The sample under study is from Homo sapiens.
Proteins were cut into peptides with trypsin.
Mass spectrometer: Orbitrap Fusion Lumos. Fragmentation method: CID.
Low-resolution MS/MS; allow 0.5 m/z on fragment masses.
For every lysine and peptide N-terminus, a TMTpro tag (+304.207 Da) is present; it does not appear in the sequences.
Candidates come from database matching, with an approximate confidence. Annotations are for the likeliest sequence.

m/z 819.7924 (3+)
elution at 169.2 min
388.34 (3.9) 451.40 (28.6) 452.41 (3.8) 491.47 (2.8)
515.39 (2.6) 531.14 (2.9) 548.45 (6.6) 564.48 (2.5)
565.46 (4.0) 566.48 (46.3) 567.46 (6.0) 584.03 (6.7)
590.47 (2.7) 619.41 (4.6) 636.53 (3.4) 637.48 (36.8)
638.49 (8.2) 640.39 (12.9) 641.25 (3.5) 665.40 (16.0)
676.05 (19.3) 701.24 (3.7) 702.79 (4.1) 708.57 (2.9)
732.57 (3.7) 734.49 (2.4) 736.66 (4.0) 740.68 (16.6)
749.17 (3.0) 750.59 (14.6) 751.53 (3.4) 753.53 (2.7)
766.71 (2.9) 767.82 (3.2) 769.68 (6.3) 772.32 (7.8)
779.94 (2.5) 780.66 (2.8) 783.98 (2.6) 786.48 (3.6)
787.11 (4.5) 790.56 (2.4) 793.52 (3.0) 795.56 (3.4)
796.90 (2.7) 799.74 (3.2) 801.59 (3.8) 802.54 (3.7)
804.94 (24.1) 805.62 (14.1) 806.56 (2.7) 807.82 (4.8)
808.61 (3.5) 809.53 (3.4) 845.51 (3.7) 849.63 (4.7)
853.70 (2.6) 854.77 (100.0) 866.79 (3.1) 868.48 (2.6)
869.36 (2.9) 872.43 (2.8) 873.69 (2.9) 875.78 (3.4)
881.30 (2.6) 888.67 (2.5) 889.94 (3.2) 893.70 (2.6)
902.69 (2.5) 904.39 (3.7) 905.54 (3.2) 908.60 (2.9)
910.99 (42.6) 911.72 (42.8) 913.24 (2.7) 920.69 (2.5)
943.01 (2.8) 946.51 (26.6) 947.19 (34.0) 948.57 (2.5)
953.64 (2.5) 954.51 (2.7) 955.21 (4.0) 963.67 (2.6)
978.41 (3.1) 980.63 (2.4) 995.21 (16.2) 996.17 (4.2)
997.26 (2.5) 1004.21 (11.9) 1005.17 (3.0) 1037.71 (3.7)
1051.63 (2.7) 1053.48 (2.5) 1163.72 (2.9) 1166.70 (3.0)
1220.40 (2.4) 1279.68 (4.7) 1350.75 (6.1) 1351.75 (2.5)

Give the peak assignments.
451.40 = y(1), 566.48 = y(2), 637.48 = y(3), 750.59 = y(4), 849.63 = y(5), 908.60 = b(5), 1037.71 = b(6), 1166.70 = b(7), 640.39 = b(8)^2+, 1350.75 = b(9), 676.05 = b(9)^2+, 740.68 = b(10)^2+, 804.94 = b(11)^2+, 854.77 = b(12)^2+, 910.99 = b(13)^2+, 946.51 = b(14)^2+, 1004.21 = b(15)^2+, 548.45 = y(2)-H2O, 619.41 = y(3)-H2O, 732.57 = y(4)-H2O, 995.21 = b(15)-H2O^2+, 452.41 = y(1) M+1, 567.46 = y(2) M+1, 638.49 = y(3) M+1, 751.53 = y(4) M+1, 1351.75 = b(9) M+1

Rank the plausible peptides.
YLVEVEELAEEVLADK
How sure: 99%

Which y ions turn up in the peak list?
y1, y2, y3, y4 and y5.